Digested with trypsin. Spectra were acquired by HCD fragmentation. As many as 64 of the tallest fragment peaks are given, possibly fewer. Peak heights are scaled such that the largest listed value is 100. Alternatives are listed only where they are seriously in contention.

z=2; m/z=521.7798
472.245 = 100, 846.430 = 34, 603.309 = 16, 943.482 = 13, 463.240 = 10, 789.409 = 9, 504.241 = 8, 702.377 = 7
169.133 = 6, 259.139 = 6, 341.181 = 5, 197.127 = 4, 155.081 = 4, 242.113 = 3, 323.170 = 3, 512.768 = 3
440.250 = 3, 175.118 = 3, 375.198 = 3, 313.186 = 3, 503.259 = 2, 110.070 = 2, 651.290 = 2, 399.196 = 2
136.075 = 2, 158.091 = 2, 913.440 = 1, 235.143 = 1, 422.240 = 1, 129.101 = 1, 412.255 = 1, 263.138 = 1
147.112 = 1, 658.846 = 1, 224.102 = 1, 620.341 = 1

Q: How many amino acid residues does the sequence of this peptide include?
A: Number of residues: 10.

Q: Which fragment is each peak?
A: {"int PG": 155.081, "y_1-NH3": 158.091, "a_2": 169.133, "y_1": 175.118, "b_2": 197.127, "int PGS-H2O": 224.102, "int PGS": 242.113, "a_4": 313.186, "b_4-H2O": 323.170, "b_4": 341.181, "y_3": 375.198, "a_5": 412.255, "b_5-H2O": 422.240, "b_5": 440.250, "y_9-H2O^2": 463.240, "y_9^2": 472.245, "y_4": 504.241, "parent-H2O^2": 512.768, "y_5": 603.309, "y_6": 702.377, "y_7": 789.409, "y_8": 846.430, "y_9": 943.482}

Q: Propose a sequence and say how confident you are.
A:
#1 VPGSVVEAER - 99%

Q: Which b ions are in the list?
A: b2, b4 and b5.

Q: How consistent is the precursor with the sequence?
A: Theoretical m/z 521.7800; mass error -0.4 ppm.

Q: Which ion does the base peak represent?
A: The peak at m/z 472.245 is y_9^2: the last 9 residues (PGSVVEAER), charge 2+.

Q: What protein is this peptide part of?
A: Zinc finger, PHD-type protein (Rt10032_c01g0611, A0A511KAY5, Rhodotorula toruloides), residues 106 to 115 (other genes whose proteins hold it: 2).